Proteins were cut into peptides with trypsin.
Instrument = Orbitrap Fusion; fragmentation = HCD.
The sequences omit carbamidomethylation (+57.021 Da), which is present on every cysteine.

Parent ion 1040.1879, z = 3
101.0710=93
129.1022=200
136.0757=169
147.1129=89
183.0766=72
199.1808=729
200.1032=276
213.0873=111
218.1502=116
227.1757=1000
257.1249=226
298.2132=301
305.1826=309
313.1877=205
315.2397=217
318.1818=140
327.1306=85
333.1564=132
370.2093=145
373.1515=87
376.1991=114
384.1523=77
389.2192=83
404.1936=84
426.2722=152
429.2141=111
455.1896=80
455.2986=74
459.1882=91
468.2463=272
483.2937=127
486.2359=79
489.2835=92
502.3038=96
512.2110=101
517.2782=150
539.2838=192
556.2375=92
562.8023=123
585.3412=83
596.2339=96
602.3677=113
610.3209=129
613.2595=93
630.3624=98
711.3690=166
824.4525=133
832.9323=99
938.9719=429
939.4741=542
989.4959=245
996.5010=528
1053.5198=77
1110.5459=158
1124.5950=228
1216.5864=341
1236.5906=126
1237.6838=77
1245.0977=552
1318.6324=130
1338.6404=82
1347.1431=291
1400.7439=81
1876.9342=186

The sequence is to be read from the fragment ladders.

The 3+ precursor ion, m/z 1040.1879, has neutral mass 3117.542 Da.

We read the y series from the C-terminus, starting from water plus a proton (19.018):
y1 147.1129: +128.0951 = K
y2 218.1502: +71.0373 = A
y3 305.1826: +87.0324 = S
y4 468.2463: +163.0637 = Y
y5 539.2838: +71.0375 = A
y6 610.3209: +71.0371 = A
y7 711.3690: +101.0481 = T
y8 824.4525: +113.0835 = L/I
y9 939.4741: +115.0216 = D
y10 996.5010: +57.0269 = G
y11 1124.5950: +128.0940 = K
y12 1237.6838: +113.0888 = L/I
y13 1400.7439: +163.0601 = Y
y? 1876.9342: +476.1903 = an open gap
Spacing between the final y ion and MH+: 1241.61 = an open gap

b ions read from the N-terminal end; the starting point is a proton (1.007):
b2 227.1757: +226.1684 = a gap consistent with L/I + L/I
b3 298.2132: +71.0375 = A
b4 426.2722: +128.0590 = Q
b5 483.2937: +57.0215 = G
b6 630.3624: +147.0687 = F

Between the cleavages of b 630.3624 and y 1876.9342, by the precursor mass: 612.26 = an open gap

Combined: [gap 226.1684]AQGF[gap 612.26][gap 476.1903]YLKGDLTAAYSAK. These steps give only the mass of each gap. Any L could be I.

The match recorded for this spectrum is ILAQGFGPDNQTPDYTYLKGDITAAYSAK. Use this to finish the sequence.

Gap 226.1684 -> IL (226.168)
Gap 612.26 -> GPDNQT (612.250)
Gap 476.1903 -> PDYT (476.191)
Total: 3117.529 Da calculated, 3117.542 Da from the precursor.

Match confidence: 99%
Explained peaks:
- 101.07: imm Q
- 129.10: y1-H2O
- 136.08: imm Y
- 147.11: y1
- 199.18: a2
- 200.10: int(AQ)
- 213.09: int(PD)
- 218.15: y2
- 227.18: b2
- 257.12: int(AQG)
- 298.21: b3
- 305.18: y3
- 313.19: int(LAQ)
- 327.13: int(PDN)
- 333.16: int(QGF)
- 370.21: int(LAQG)
- 384.15: int(GPDN)
- 404.19: int(AQGF)
- 426.27: b4
- 455.19: int(PDNQ)
- 455.30: a5
- 468.25: y4
- 483.29: b5
- 539.28: y5
- 556.24: int(PDNQT)
- 562.80: y11 2+
- 602.37: a6
- 610.32: y6
- 630.36: b6
- 711.37: y7
- 824.45: y8
- 832.93: y15 2+
- 938.97: y17 2+
- 939.47: y9
- 989.50: y18 2+
- 996.50: y10
- 1053.52: y19 2+
- 1110.55: y20 2+
- 1124.60: y11
- 1216.59: y22 2+
- 1236.59: y23-NH3 2+
- 1237.68: y12
- 1245.10: y23 2+
- 1318.63: y24 2+
- 1338.64: y25-NH3 2+
- 1347.14: y25 2+
- 1400.74: y13
- 1876.93: y17